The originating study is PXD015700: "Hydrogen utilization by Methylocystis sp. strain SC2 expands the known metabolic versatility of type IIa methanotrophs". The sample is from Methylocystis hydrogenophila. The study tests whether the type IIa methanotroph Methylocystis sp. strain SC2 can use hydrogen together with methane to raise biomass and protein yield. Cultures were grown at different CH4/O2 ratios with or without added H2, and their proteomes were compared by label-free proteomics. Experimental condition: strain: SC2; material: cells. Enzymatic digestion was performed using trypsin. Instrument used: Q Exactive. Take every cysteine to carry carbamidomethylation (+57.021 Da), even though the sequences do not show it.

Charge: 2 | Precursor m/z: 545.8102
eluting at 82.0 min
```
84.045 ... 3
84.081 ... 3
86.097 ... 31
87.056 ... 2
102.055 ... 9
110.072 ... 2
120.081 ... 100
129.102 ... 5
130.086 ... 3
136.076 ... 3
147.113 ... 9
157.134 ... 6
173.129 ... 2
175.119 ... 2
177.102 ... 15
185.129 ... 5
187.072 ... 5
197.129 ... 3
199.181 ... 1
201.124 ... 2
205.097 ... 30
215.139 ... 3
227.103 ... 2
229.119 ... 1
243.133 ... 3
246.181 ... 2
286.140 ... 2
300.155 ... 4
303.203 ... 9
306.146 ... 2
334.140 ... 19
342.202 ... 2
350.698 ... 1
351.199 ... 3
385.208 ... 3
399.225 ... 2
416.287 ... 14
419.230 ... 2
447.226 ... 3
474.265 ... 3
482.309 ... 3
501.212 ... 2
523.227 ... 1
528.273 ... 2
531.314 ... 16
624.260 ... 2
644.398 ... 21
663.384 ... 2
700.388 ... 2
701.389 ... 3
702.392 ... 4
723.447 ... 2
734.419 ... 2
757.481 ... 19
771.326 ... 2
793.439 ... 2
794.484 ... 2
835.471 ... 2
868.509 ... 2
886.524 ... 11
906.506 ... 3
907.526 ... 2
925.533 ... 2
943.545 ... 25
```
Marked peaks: 147.113: y1 +K | 246.181: y2 +V | 303.203: y3 +G | 416.287: y4 +L | 531.314: y5 +D | 644.398: y6 +I | 757.481: y7 +L | 886.524: y8 +E | 943.545: y9 +G | 205.097: b2 +FG | 334.140: b3 +E | 447.226: b4 +L | 129.102: y1-H2O | 130.086: y1-NH3 | 868.509: y8-H2O | 925.533: y9-H2O | 177.102: a2 | 306.146: a3 | 419.230: a4 | 187.072: int(GE) | 201.124: int(ID-CO) | 215.139: int(EL-CO) | 229.119: int(ID) | 243.133: int(EL) | 286.140: int(DLG) | 300.155: int(GEL) | 342.202: int(LID) | 385.208: int(DLGV) | 399.225: int(IDLG) | 84.045: imm E-H2O | 84.081: imm K-NH3 | 86.097: imm L/I | 102.055: imm E | 120.081: imm F
Candidates, best first: {"FGELIDLGVK": 0.99}
Modifications: none; Molecular formula: C51H83N11O15; Monoisotopic mass: 1089.6070 Da; Mass error: -1.1 ppm; Bonds covered: 9 of 9; Protein: Protein RecA (recA, A0A3G8M5B8); Precursor neutral mass: 1089.606 Da